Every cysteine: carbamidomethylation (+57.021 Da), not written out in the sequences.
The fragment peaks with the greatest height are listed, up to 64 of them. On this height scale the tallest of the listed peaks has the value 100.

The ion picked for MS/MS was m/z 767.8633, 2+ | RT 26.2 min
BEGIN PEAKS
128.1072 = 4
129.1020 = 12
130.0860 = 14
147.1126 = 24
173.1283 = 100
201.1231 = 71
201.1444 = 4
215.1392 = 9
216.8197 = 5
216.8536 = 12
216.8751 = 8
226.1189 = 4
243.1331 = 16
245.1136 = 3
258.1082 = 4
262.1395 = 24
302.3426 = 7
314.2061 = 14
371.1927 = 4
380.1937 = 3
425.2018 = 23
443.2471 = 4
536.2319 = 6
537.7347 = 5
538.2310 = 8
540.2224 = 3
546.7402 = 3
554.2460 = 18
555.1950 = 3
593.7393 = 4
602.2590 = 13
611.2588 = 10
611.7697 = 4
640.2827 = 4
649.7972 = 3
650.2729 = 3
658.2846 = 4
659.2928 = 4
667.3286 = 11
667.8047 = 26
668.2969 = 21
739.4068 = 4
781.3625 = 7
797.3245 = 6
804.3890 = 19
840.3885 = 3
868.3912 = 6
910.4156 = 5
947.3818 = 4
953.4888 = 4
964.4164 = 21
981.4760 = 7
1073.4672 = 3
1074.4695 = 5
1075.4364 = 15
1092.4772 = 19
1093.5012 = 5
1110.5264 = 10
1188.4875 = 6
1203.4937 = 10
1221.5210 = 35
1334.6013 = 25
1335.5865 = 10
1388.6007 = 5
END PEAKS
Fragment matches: 147.11 y1, 262.14 y2, 425.20 y3, 554.25 y4, 667.33 y5, 804.39 y6, 964.42 y7, 1092.48 y8, 546.74 y8(2+), 1221.52 y9, 611.26 y9(2+), 1334.60 y10, 667.80 y10(2+), 201.12 b2, 314.21 b3, 443.25 b4, 868.39 b7, 981.48 b8, 1110.53 b9, 1388.60 b11, 129.10 y1-18, 130.09 y1-17, 245.11 y2-17, 536.23 y4-18, 947.38 y7-17, 1074.47 y8-18, 1075.44 y8-17, 537.73 y8-18(2+), 538.23 y8-17(2+), 1203.49 y9-18, 602.26 y9-18(2+), 659.29 y10-17(2+), 1093.50 b9-17, 173.13 a2, 953.49 a8, 215.14 internal IE-28, 243.13 internal IE, 258.11 internal EQ, 371.19 internal IEQ, 380.19 internal HIE, 540.22 internal CHIE, 555.20 internal EQCH
Interpretation: SIIEQCHIEYDK (confidence 99%)
Modifications: only the fixed ones
Precursor mass error: -0.8 ppm
Explained intensity: 83%
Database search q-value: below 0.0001
Neutral mass: 1533.712 Da
Order taken from the database: S1-I2

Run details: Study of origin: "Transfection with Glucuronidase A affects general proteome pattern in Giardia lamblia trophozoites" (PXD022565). Organism of origin: Giardia duodenalis assemblage B. Experimental condition: strain: WBC6; material: trophozoites; genotype: wild type (untransfected); medium: modified TYI-S-33. The sample was digested using trypsin. Measured on Q Exactive HF (HCD).